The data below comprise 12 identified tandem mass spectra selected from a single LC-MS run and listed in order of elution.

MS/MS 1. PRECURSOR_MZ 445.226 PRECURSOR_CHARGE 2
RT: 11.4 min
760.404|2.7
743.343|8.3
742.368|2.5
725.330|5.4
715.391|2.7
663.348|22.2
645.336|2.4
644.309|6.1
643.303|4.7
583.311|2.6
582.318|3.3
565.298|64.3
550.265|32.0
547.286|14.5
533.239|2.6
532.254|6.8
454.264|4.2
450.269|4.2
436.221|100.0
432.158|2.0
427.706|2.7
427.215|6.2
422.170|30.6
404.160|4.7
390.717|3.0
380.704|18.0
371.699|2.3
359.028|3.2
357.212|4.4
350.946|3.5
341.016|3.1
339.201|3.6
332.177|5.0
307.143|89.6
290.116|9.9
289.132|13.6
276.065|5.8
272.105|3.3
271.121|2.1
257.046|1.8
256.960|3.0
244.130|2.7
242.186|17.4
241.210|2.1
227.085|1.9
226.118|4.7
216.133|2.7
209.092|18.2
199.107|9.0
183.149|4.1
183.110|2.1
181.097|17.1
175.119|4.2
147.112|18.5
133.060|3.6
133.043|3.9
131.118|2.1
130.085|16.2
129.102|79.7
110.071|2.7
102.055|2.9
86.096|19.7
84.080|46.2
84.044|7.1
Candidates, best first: {"EPLKDC[Carbamidomethyl]K": 0.99}
Explained intensity: 86%; Observed mass: 888.437 Da
Annotation: 436.221 parent-H2O^2+; 307.143 y2; 129.102 y1-H2O; 565.298 b5-H2O; 84.080 Imm-K-NH3; 550.265 y4; 422.170 y3; 663.348 y5; 86.096 Imm-L/I; 147.112 y1; 209.092 b2-H2O; 380.704 y6^2+; 242.186 LK internal; 130.085 y1-NH3; 289.132 y2-H2O; 290.116 y2-NH3; 199.107 a2; 743.343 b6; 84.044 Imm-E-H2O; 532.254 y4-H2O; 276.065 DC[Carbamidomethyl] internal; 725.330 b6-H2O; 332.177 y5^2+; 404.160 y3-H2O; 357.212 LKD internal; 450.269 b4-H2O; 454.264 PLKD internal; 133.043 Imm-C(cam); 102.055 a1; 216.133 KD-CO internal; 760.404 y6; 244.130 KD internal; 533.239 y4-NH3; 583.311 b5; 645.336 y5-H2O; 371.699 y6-H2O^2+

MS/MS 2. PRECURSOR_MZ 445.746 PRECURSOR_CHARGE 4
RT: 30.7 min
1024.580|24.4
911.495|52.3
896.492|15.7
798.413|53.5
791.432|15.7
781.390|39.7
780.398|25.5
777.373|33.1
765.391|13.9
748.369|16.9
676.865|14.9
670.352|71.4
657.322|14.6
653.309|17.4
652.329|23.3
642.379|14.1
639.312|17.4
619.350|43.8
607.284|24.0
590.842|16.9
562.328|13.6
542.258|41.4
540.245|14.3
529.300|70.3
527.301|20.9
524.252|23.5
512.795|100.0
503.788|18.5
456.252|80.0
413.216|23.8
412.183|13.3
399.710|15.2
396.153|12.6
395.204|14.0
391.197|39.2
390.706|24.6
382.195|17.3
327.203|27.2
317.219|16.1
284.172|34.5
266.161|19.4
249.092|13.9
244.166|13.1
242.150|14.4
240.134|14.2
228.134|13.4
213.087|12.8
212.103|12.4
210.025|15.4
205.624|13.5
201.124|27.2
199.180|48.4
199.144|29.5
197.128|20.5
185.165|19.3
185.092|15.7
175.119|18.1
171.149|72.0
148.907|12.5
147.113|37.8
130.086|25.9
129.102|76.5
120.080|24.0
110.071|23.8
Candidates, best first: {"VVQTDGGVLLQKEEHK": 0.99}
Explained intensity: 66%; From protein: Plastid-lipid-associated protein 8 (KIW84_060874, A0A9D4W436); Residues: 67-82; Observed mass: 1778.955 Da
Annotation: 512.795 y8^2+; 456.252 y7^2+; 129.102 y1-H2O; 171.149 a2; 670.352 y5; 798.413 y6; 911.495 y7; 619.350 y11^2+; 542.258 y4; 781.390 y6-NH3; 391.197 y6-NH3^2+; 147.113 y1; 284.172 y2; 199.144 b2; 327.203 b3; 130.086 y1-NH3; 780.398 y6-H2O; 390.706 y6-H2O^2+; 1024.580 y8; 413.216 y3; 110.071 Imm-H; 524.252 y4-H2O; 266.161 y2-H2O; 503.788 y8-H2O^2+; 639.312 b7-H2O; 590.842 y10^2+; 399.710 y6^2+; 676.865 y12^2+; 657.322 b7; 242.150 LQ internal; 395.204 y3-H2O; 562.328 y9^2+; 228.134 VQ internal; 396.153 EEH internal

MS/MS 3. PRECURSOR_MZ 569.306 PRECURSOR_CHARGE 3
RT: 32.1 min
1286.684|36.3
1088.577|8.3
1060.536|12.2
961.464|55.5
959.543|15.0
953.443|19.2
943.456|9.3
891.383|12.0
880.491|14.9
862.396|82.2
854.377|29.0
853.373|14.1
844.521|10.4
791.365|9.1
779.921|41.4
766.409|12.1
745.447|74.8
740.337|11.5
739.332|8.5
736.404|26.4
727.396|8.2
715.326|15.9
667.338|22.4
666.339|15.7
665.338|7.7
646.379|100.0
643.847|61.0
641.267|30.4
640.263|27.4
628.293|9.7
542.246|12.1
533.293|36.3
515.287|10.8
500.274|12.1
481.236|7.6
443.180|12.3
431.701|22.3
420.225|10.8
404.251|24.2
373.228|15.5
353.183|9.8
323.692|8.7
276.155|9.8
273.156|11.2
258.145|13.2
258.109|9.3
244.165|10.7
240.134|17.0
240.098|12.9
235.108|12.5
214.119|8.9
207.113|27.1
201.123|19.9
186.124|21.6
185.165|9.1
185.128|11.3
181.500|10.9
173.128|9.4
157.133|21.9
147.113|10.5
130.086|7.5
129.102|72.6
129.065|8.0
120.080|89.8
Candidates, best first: {"FSGKPTEDVVLEKEK": 0.99}
Explained intensity: 70%; From protein: SOUL heme-binding family protein (KIW84_010657, A0A9D5BA31); Residues: 329-343; Observed mass: 1704.896 Da
Annotation: 646.379 y5; 120.080 Imm-F; 862.396 b8; 745.447 y6; 129.102 y1-H2O; 643.847 y11^2+; 961.464 b9; 779.921 y14^2+; 1286.684 y11; 533.293 y4; 207.113 a2; 736.404 y13^2+; 404.251 y3; 431.701 b8^2+; 186.124 GK internal; 373.228 y6^2+; 959.543 y8; 258.145 y2-H2O; 235.108 b2; 443.180 PTED internal; 1060.536 b10; 542.246 PTEDV internal; 500.274 LEKE internal; 273.156 SGK internal; 420.225 b4; 515.287 y4-H2O; 147.113 y1; 844.521 y7; 276.155 y2; 943.456 b9-H2O; 323.692 y5^2+; 1088.577 y9; 727.396 y13-H2O^2+; 481.236 b9^2+; 130.086 y1-NH3

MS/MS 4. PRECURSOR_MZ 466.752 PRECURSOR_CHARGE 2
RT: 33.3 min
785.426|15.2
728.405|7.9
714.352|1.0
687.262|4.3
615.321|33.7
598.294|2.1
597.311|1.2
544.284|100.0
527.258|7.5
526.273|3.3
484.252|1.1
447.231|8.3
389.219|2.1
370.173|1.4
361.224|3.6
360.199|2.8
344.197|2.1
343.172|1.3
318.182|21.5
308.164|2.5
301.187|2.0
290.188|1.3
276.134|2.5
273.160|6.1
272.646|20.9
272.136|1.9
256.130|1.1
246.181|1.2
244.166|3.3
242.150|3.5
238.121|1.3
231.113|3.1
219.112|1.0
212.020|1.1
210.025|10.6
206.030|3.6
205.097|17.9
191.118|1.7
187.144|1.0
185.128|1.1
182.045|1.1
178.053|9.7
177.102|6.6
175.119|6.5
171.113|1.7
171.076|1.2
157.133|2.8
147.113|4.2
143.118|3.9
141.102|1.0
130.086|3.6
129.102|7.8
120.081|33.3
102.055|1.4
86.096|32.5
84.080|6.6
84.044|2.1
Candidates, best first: {"FGLAPSANR": 0.99}
Explained intensity: 81%; Observed mass: 931.489 Da
Annotation: 544.284 y5; 615.321 y6; 120.081 Imm-F; 86.096 Imm-L/I; 318.182 b3; 272.646 y5^2+; 205.097 b2; 785.426 y8; 447.231 y4; 728.405 y7; 527.258 y5-NH3; 177.102 a2; 175.119 y1; 143.118 GL-CO internal; 361.224 a4; 242.150 GLA internal; 526.273 y5-H2O; 360.199 y3; 157.133 LA-CO internal; 308.164 y6^2+; 389.219 b4; 598.294 y6-NH3; 272.136 y2-NH3; 171.113 GL internal; 370.173 PSAN internal; 290.188 a3; 343.172 y3-NH3; 238.121 APS-H2O internal; 597.311 y6-H2O; 185.128 LA internal; 256.130 APS internal

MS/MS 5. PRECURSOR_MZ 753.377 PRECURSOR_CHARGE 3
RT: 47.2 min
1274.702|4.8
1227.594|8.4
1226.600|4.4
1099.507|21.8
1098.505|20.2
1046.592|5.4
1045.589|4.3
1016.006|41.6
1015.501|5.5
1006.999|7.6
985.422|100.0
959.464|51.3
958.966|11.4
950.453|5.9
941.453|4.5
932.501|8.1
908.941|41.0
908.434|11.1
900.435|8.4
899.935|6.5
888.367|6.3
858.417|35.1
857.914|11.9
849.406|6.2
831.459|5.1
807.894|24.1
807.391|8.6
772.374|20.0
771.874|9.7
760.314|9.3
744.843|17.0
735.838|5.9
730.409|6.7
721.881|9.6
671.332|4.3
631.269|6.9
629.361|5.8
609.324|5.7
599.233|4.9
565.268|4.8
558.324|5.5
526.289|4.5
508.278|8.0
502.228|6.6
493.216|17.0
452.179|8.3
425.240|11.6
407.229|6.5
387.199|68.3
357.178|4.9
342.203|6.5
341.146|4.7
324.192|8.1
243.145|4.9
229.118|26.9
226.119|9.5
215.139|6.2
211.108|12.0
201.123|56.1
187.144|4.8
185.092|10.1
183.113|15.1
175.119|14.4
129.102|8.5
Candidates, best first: {"EVLTTTATTNKLPQEEDPDR": 0.99}
Explained intensity: 56%; From protein: ALBINO3-like protein 1 (KIW84_052808, A0A9D4WQV0); Residues: 508-527; Observed mass: 2257.109 Da
Annotation: 985.422 y8; 387.199 y3; 201.123 a2; 229.118 b2; 1099.507 y9 M+1; 1098.505 y9; 493.216 y8^2+; 175.119 y1; 211.108 b2-H2O; 857.914 y15^2+; 425.240 b4-H2O; 958.966 y17^2+; 908.434 y16^2+; 771.874 y13^2+; 226.119 PQ internal; 760.314 y6; 807.391 y14^2+; 324.192 b3-H2O; 1006.999 y18-NH3^2+; 631.269 y5; 502.228 y4; 342.203 b3; 888.367 y7; 849.406 y15-NH3^2+; 215.139 LT internal; 950.453 y17-NH3^2+; 1015.501 y18^2+; 599.233 PQEED internal; 243.145 NK internal; 187.144 LT-CO internal; 526.289 b5-H2O; 1226.600 y10

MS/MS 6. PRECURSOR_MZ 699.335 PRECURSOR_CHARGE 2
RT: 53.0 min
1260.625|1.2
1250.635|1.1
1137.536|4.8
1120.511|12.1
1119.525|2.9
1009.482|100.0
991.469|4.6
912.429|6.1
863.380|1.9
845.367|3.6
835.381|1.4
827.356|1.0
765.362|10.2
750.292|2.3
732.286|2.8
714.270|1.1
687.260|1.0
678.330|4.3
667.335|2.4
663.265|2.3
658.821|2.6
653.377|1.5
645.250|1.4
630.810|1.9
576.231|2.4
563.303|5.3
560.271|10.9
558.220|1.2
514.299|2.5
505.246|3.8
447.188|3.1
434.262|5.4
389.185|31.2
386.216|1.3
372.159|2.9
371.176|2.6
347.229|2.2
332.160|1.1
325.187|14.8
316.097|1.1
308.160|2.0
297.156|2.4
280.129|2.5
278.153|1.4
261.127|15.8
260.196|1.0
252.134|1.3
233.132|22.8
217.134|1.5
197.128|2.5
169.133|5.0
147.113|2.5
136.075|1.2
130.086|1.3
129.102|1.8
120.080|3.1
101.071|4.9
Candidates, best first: {"M[Oxidation]LQPFSDESSIK": 0.99}
Explained intensity: 86%; From protein: Protein kinase domain-containing protein (KIW84_041996, A0A9D4XA35); Residues: 399-410; Observed mass: 1396.655 Da
Annotation: 1009.482 y9; 389.185 b3; 233.132 a2; 261.127 b2; 325.187 b3-CH4SO; 1120.511 y10-NH3; 560.271 y10-H2O^2+; 765.362 y7; 912.429 y8; 434.262 y4; 563.303 y5; 101.071 Imm-Q; 1137.536 y10; 991.469 y9-H2O; 678.330 y6; 505.246 y9^2+; 447.188 PFSD internal; 120.080 Imm-F; 372.159 b3-NH3; 1119.525 y10-H2O; 371.176 b3-H2O; 147.113 y1; 197.128 b2-CH4SO; 576.231 PFSDE internal; 667.335 parent-CH4SO^2+; 663.265 PFSDES internal; 347.229 y3; 129.102 y1-H2O; 130.086 y1-NH3; 332.160 PFS internal; 1250.635 y11; 260.196 y2

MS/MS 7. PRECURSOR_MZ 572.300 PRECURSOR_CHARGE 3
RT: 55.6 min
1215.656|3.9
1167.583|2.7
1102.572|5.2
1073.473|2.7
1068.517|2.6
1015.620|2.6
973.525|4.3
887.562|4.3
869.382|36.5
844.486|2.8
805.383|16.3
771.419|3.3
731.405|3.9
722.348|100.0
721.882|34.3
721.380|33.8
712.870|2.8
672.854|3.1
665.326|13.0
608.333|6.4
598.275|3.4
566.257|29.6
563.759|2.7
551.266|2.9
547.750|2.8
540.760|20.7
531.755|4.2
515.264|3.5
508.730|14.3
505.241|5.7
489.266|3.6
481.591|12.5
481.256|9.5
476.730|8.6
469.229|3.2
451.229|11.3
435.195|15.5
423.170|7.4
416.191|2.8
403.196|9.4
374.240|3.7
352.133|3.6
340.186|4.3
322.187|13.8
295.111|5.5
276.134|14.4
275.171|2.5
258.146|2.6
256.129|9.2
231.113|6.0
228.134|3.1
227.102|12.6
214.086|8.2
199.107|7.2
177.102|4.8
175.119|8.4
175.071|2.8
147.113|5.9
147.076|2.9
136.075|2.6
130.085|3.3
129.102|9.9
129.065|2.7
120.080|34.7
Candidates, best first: {"SSVPEIEELNKDVQK": 0.99}
Explained intensity: 27%; Observed mass: 1713.878 Da
Annotation: 721.882 y12^2+ M+1; 721.380 y12^2+; 481.591 y12^3+ M+1; 129.102 y1-H2O; 481.256 y12^3+; 256.129 b3-H2O; 608.333 y10^2+; 147.113 y1; 1102.572 y9; 973.525 y8; 1215.656 y10; 731.405 y6; 374.240 y3; 489.266 y4; 130.085 y1-NH3; 672.854 y11^2+; 147.076 a2; 712.870 y12-NH3^2+; 175.071 b2; 844.486 y7; 258.146 y2-NH3; 275.171 y2

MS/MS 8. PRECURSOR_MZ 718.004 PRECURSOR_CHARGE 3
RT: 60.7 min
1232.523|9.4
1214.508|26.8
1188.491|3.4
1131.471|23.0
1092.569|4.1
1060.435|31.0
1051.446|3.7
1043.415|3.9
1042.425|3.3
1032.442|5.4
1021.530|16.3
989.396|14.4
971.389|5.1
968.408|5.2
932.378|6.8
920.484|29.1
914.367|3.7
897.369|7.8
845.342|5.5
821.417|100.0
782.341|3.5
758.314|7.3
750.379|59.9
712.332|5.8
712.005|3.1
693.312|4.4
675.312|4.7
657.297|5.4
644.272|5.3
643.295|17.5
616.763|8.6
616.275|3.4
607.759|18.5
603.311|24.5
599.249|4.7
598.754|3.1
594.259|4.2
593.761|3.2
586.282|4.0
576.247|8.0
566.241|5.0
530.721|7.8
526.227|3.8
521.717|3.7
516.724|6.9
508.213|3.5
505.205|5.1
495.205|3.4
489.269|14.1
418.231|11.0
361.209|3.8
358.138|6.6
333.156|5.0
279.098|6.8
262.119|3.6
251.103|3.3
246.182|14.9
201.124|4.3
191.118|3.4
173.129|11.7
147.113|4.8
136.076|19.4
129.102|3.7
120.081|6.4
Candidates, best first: {"YDLDHNSSGAATVAFNAGDVK": 0.99}
Explained intensity: 86%; From protein: Outer envelope pore protein 24, chloroplastic (OEP24, O49929); Residues: 9-29; Observed mass: 2150.990 Da
Annotation: 821.417 y8; 750.379 y7; 1060.435 b10; 920.484 y9; 1214.508 b12-H2O; 603.311 y6; 1131.471 b11; 136.076 Imm-Y; 607.759 b12-H2O^2+; 1021.530 y10; 246.182 y2; 989.396 b9; 489.269 y5; 173.129 TV-CO internal; 418.231 y4; 1232.523 b12; 616.763 b12^2+; 530.721 b10^2+; 758.314 b6; 279.098 b2; 932.378 b8; 358.138 NAGD internal; 120.081 Imm-F; 712.332 parent-NH3^3+; 845.342 b7; 657.297 b13-H2O^2+; 1032.442 a10; 644.272 b5; 971.389 b9-H2O; 566.241 b11^2+; 333.156 AFN internal; 147.113 y1; 201.124 TV internal; 1092.569 y11; 586.282 y6-NH3; 1043.415 b10-NH3; 361.209 y3; 521.717 b10-H2O^2+; 129.102 y1-H2O; 914.367 b8-H2O; 262.119 FN internal; 495.205 b9^2+; 616.275 a5; 251.103 a2; 1042.425 b10-H2O; 712.005 parent-H2O^3+

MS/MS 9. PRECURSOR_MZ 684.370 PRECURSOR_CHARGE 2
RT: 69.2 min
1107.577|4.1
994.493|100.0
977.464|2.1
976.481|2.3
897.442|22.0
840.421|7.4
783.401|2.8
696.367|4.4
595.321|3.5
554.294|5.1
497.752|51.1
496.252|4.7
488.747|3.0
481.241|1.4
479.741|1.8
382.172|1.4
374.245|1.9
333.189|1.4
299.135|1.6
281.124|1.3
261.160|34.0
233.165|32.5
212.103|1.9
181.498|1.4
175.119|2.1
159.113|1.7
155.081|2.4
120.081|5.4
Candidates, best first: {"LFIPGGSTVYSAR": 0.99}
Explained intensity: 97%; From protein: Uncharacterized protein (KIW84_064018, A0A9D5AAH8); Residues: 170-182; Observed mass: 1366.725 Da
Annotation: 994.493 y10; 497.752 y10^2+; 261.160 b2; 233.165 a2; 897.442 y9; 840.421 y8; 120.081 Imm-F; 554.294 y11^2+; 496.252 y4; 696.367 y6; 1107.577 y11; 595.321 y5; 488.747 y10-H2O^2+; 783.401 y7; 155.081 PG internal; 976.481 y10-H2O; 175.119 y1; 977.464 y10-NH3; 212.103 PGG internal; 374.245 b3; 299.135 PGGS internal; 333.189 y3

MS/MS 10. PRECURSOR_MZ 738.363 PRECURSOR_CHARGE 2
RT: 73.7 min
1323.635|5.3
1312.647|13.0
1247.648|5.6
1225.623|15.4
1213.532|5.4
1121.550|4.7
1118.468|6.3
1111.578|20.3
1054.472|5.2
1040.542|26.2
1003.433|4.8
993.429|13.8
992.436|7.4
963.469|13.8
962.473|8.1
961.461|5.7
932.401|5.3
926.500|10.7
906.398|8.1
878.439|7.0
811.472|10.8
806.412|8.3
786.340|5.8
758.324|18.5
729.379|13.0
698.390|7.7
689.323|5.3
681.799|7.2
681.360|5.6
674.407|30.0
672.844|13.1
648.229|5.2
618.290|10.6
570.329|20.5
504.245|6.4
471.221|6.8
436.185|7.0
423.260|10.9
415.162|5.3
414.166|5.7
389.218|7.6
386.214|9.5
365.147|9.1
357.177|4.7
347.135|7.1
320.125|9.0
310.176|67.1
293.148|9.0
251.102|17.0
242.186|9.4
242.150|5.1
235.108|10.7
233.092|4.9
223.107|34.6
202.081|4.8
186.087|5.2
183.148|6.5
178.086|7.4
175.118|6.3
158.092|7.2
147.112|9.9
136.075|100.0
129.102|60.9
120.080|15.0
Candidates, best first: {"YSNANDLQFIKY": 0.99}
Explained intensity: 59%; From protein: Photosystem II reaction center Psb28 protein (KIW84_061754, A0A9D5A4L6); Residues: 172-183; Observed mass: 1474.711 Da
Annotation: 136.075 Imm-Y; 310.176 y2; 223.107 a2; 1040.542 y8; 570.329 y4; 1111.578 y9; 251.102 b2; 1225.623 y10; 120.080 Imm-F; 1312.647 y11; 423.260 y3; 811.472 y6; 926.500 y7; 242.186 IK internal; 365.147 b3; 293.148 y2-NH3; 906.398 b8; 698.390 y5; 389.218 LQF internal; 158.092 NA-CO internal; 347.135 b3-H2O; 436.185 b4; 471.221 NDLQ internal; 504.245 DLQF internal; 681.360 y5-NH3; 186.087 NA internal; 648.229 b6-NH3; 242.150 LQ internal; 233.092 b2-H2O; 202.081 SN internal; 357.177 DLQ internal

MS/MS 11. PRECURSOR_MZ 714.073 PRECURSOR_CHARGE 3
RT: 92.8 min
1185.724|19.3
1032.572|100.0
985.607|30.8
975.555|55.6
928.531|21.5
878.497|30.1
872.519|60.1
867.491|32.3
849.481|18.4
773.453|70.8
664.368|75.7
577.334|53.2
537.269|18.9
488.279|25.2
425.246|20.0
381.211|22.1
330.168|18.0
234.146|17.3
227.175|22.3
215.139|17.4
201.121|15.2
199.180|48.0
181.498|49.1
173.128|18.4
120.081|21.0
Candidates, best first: {"ILSQPSLAGLQGPTISPVFSK": 0.90}
Explained intensity: 67%; From protein: ATP phosphoribosyltransferase (KIW84_015875, A0A9D5H1A3); Residues: 383-403; Observed mass: 2139.197 Da
Annotation: 1032.572 y10; 664.368 y6; 975.555 y9; 577.334 y5; 199.180 a2; 867.491 b9; 878.497 y8; 488.279 y9^2+; 227.175 b2; 381.211 y3; 120.081 Imm-F; 425.246 b4-NH3; 173.128 LS-CO internal; 849.481 b9-H2O; 215.139 TI internal; 234.146 y2; 201.121 LS internal
Likely co-fragmented peptide: IESILVSLPLTSR (2+), giving 330.168 b3; 773.453 y7; 872.519 y8; 985.607 y9; 1185.724 y11

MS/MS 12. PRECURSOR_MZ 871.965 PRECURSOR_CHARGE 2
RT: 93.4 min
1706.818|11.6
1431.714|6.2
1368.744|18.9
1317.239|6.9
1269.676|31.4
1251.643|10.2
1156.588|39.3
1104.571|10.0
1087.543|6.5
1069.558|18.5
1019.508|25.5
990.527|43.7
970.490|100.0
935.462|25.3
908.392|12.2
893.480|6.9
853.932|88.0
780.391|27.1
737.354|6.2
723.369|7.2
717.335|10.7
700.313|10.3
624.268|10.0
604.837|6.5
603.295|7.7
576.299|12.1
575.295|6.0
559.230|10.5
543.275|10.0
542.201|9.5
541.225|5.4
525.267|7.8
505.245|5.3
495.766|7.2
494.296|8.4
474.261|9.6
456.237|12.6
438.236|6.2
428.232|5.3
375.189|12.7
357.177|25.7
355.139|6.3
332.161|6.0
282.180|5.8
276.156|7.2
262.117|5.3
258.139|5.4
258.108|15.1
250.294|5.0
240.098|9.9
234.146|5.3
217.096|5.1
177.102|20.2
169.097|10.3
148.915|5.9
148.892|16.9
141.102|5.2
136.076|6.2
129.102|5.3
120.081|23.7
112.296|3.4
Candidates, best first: {"SSTVVLSVPYSEFLSK": 0.90}
Explained intensity: 38%; From protein: ATP-dependent zinc metalloprotease FTSH 7 (KIW84_011674, A0A9D5BFK3); Residues: 175-190; Observed mass: 1741.915 Da
Annotation: 970.490 y8; 1156.588 y10; 1269.676 y11; 357.177 b4-H2O; 120.081 Imm-F; 1368.744 y12; 1069.558 y9; 258.108 b3-H2O; 375.189 b4; 624.268 PYSEF internal; 474.261 b5; 494.296 y4; 737.354 PYSEFL internal; 136.076 Imm-Y; 129.102 y1-H2O; 234.146 y2
Likely co-fragmented peptide: GFGGSGNPAYPGGPFFNPLGFGKDEK (3+), giving 262.117 b3; 276.156 y2; 576.299 y5; 723.369 y6; 780.391 y7; 893.480 y8; 908.392 b10; 990.527 y9; 1104.571 y10; 1251.643 y11

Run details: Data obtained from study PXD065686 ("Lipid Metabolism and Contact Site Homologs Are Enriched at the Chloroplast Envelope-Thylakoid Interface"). The sample was prepared from Lathyrus oleraceus. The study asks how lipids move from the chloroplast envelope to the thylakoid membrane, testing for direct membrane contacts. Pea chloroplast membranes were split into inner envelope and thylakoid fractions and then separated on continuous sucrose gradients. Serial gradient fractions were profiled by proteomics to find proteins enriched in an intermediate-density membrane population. Conditions of this sample: material: chloroplast membrane fraction; extract: sucrose gradient membrane fraction, in-gel tryptic digest. The digest was prepared with trypsin. Run on Orbitrap Eclipse.